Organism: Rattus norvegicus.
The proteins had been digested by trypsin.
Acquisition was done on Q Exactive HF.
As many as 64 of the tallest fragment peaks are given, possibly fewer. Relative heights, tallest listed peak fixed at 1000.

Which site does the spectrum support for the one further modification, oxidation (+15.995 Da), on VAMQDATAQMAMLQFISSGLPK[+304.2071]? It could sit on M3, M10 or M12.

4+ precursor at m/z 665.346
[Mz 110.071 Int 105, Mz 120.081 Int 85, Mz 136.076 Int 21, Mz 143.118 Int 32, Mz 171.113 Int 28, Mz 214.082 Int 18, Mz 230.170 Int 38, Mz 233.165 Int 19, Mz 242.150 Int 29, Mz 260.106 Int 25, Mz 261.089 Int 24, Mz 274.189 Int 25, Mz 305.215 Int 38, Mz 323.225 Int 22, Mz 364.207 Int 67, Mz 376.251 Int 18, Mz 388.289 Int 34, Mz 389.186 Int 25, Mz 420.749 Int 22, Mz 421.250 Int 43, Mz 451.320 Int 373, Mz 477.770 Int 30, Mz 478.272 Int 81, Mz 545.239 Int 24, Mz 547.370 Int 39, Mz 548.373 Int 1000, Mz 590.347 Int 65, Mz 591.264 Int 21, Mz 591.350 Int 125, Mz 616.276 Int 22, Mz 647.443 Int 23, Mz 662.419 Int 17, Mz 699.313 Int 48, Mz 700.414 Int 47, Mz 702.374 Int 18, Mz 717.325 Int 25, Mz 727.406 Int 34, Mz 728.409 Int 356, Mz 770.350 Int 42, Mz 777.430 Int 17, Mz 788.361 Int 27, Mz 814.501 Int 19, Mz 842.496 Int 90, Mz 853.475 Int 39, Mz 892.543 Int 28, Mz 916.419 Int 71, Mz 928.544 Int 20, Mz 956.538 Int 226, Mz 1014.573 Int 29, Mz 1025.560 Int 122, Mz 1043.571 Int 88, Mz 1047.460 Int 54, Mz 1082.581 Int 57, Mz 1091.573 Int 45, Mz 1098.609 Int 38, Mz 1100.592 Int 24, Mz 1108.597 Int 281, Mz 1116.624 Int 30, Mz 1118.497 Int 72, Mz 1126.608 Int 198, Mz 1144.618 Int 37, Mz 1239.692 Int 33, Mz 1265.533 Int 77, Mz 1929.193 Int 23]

The assignment to M12 agrees with b10 at 1047.460 and b11 at 1118.497, while the assignment to M10 does not. The site that agrees with b9 at 916.419, b10 at 1047.460 and b11 at 1118.497 is M12 and not M3. Result: site M12, VAMQDATAQMAM[+15.9949]LQFISSGLPK[+304.2071].

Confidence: 99%
Explained peaks:
  451.320 y1 +K[+304.2071]
  548.373 y2 +P
  892.543 y6
  171.113 b2 +VA
  545.239 b5 +MQD
  616.276 b6 +A
  717.325 b7 +T
  788.361 b8 +A
  916.419 b9 +Q
  1047.460 b10 +M
  1118.497 b11 +A
  1265.533 b12 +M[+15.9949]
  699.313 b7-H2O
  770.350 b8-H2O
  143.118 a2
  242.150 internal LQ
  260.106 internal MQ
  389.186 internal M[+15.9949]LQ
  120.081 imm(F)
  305.215 whole tag